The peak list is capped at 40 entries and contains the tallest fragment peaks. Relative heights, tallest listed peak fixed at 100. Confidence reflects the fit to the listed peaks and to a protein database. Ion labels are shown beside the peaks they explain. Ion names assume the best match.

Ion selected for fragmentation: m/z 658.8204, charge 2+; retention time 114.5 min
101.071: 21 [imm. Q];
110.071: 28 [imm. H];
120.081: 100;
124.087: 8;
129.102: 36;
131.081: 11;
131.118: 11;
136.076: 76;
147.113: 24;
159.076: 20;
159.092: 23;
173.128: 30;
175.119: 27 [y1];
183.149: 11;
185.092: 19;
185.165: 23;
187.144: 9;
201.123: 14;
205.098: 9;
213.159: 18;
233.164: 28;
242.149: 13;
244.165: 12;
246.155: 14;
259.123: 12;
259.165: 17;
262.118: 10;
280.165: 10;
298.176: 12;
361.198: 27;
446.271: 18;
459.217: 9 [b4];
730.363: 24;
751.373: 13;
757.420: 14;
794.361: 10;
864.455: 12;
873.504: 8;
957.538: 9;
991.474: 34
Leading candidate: KESNHMRMQR, probability 0.30 / SIQTYTFDWR, probability 0.15
Measured neutral mass: 1315.626 Da

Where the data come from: The material is from Schistosoma mansoni. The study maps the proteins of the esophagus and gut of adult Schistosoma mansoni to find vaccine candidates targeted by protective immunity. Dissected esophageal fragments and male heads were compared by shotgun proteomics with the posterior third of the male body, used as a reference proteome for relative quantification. Sample conditions: material: male head; time: adult, 45 days after mouse infection; sex: male. enzyme=trypsin.